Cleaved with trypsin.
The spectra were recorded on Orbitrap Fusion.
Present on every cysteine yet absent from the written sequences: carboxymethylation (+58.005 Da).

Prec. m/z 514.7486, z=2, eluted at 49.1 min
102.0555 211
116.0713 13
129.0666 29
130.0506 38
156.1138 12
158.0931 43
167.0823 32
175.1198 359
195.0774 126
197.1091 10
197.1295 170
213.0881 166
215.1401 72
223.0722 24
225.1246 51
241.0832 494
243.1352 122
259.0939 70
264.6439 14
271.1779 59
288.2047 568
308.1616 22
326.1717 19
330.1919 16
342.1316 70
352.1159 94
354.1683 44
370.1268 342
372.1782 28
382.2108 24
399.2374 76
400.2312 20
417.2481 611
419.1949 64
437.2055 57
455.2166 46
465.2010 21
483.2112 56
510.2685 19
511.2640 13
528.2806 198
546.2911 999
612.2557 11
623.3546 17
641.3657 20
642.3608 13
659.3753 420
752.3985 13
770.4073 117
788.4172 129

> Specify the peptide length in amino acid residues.
Residue count: 8.

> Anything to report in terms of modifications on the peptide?
Reportable modification: yes; cyclisation to pyroglutamate on the N-terminus.

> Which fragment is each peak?
175.1198 is y1, 288.2047 is y2, 417.2481 is y3, 546.2911 is y4, 659.3753 is y5, 330.1919 is y5++, 788.4172 is y6, 241.0832 is b2, 370.1268 is b3, 483.2112 is b4, 612.2557 is b5, 158.0931 is y1-NH3, 271.1779 is y2-NH3, 399.2374 is y3-H2O, 528.2806 is y4-H2O, 264.6439 is y4-H2O++, 641.3657 is y5-H2O, 770.4073 is y6-H2O, 223.0722 is b2-H2O, 352.1159 is b3-H2O, 465.2010 is b4-H2O, 213.0881 is a2, 342.1316 is a3, 455.2166 is a4, 215.1401 is internal EL-CO, 225.1246 is internal EL-H2O, 243.1352 is internal EL, 259.0939 is internal EE, 354.1683 is internal EEL-H2O, 372.1782 is internal EEL, 102.0555 is imm E

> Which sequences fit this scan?
[Gln->pyro-Glu]-QEELEEIR - very high, 99%

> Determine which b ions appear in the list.
b2, b3, b4 and b5.

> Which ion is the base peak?
You are looking at y4 at m/z 546.2911, which corresponds to the last 4 residues (EEIR), charge 1+.